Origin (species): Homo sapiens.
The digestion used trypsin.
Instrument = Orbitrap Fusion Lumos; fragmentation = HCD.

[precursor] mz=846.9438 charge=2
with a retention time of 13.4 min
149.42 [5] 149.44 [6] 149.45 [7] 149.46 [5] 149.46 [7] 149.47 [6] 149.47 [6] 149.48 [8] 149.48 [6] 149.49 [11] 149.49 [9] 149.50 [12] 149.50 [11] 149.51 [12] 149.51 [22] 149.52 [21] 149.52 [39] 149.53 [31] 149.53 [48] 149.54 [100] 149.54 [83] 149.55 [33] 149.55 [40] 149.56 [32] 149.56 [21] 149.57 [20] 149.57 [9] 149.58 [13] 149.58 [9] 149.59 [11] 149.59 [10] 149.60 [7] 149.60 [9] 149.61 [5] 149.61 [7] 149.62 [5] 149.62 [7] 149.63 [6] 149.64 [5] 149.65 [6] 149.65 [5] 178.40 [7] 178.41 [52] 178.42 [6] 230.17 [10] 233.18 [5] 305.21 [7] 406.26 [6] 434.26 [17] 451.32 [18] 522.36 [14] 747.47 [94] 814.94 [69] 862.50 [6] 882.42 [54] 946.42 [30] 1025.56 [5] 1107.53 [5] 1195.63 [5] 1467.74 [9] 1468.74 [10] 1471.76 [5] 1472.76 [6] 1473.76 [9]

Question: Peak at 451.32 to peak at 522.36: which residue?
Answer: Observed 71.04, residue mass 71.04, matched to alanine (A).

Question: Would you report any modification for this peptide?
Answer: Yes, the peptide carries a TMTpro tag on the N-terminus, oxidation on M2 and a TMTpro tag on K9.

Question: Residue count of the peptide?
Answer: A total of 9 residues.

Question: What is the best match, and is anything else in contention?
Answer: {"(+304.21)-EM(+15.99)SYDPQAK(+304.21)": "very high"}

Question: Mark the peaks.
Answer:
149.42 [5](unknown) 149.44 [6](unknown) 149.45 [7](unknown) 149.46 [5](unknown) 149.46 [7](unknown) 149.47 [6](unknown) 149.47 [6](unknown) 149.48 [8](unknown) 149.48 [6](unknown) 149.49 [11](unknown) 149.49 [9](unknown) 149.50 [12](unknown) 149.50 [11](unknown) 149.51 [12](unknown) 149.51 [22](unknown) 149.52 [21](unknown) 149.52 [39](unknown) 149.53 [31](unknown) 149.53 [48](unknown) 149.54 [100](unknown) 149.54 [83](unknown) 149.55 [33](unknown) 149.55 [40](unknown) 149.56 [32](unknown) 149.56 [21](unknown) 149.57 [20](unknown) 149.57 [9](unknown) 149.58 [13](unknown) 149.58 [9](unknown) 149.59 [11](unknown) 149.59 [10](unknown) 149.60 [7](unknown) 149.60 [9](unknown) 149.61 [5](unknown) 149.61 [7](unknown) 149.62 [5](unknown) 149.62 [7](unknown) 149.63 [6](unknown) 149.64 [5](unknown) 149.65 [6](unknown) 149.65 [5](unknown) 178.40 [7](unknown) 178.41 [52](unknown) 178.42 [6](unknown) 230.17 [10](unknown) 233.18 [5](unknown) 305.21 [7](tag ion) 406.26 [6](a1) 434.26 [17](b1) 451.32 [18](y1) 522.36 [14](y2) 747.47 [94](y4) 814.94 [69](precursor-64(2+)) 862.50 [6](y5) 882.42 [54](b5-64) 946.42 [30](b5) 1025.56 [5](y6) 1107.53 [5](b7-64) 1195.63 [5](y8-64) 1467.74 [9](unknown) 1468.74 [10](unknown) 1471.76 [5](unknown) 1472.76 [6](unknown) 1473.76 [9](unknown)

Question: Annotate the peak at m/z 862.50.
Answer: The peak at m/z 862.50 is the ion y5, which here means the last 5 residues (DPQAK), charge 1+.

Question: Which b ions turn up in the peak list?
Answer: b1 and b5.

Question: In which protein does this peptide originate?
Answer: Probable ATP-dependent RNA helicase DHX34 (DHX34, Q14147), residues 463 to 471.

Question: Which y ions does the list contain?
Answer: y1, y2, y4, y5 and y6.